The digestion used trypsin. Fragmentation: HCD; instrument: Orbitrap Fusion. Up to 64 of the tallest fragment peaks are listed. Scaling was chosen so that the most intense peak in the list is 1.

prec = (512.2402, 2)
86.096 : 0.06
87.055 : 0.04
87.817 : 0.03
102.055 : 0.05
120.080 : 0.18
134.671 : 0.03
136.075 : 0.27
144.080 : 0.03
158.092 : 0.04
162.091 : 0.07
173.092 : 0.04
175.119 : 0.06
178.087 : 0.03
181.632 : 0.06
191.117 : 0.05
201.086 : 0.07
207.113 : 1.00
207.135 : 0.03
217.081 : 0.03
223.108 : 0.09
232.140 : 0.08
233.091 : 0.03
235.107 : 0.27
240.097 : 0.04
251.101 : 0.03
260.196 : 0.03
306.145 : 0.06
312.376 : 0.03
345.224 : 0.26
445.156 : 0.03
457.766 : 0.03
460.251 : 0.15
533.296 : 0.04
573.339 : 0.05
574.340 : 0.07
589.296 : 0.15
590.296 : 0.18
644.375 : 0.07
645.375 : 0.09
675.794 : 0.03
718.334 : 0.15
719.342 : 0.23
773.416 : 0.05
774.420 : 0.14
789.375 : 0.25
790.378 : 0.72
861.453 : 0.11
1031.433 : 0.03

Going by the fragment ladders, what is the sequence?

The neutral mass is 1022.466 Da for the 2+ precursor at m/z 512.2402.

y series, read from the C-terminus, starting from water plus a proton (19.018):
y1 175.119: +156.101 = R
y2 232.140: +57.021 = G
y3 345.224: +113.084 = L/I
y4 460.251: +115.027 = D
y5 589.296: +129.045 = E
y6 718.334: +129.038 = E
y7 789.375: +71.041 = A
Subtract the last y ion from the whole peptide (MH+): 234.10 = maybe A + Y, or F + S, or H + P; order not shown

The b series goes from the N-terminus, and its starting value is a proton (1.007):
b2 235.107: +234.100 = maybe A + Y, or F + S, or H + P; order not shown
b3 306.145: +71.038 = A

The steps fix <234.100>AEEDLGR, where a mass stands for residues that they leave open. Mass does not tell L from I, so L stands for either.

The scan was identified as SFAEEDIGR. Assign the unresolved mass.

The gap of 234.100 is SF, calculated 234.100.
Calculated mass 1022.467 Da; observed 1022.466 Da.

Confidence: 0.99
Annotation: 86.096 -> immonium L/I; 102.055 -> immonium E; 120.080 -> immonium F; 158.092 -> y1-NH3; 173.092 -> int. AE-CO; 175.119 -> y1; 201.086 -> int. AE; 207.113 -> a2; 232.140 -> y2; 235.107 -> b2; 306.145 -> b3; 345.224 -> y3; 445.156 -> int. AEED; 460.251 -> y4; 589.296 -> y5; 718.334 -> y6; 789.375 -> y7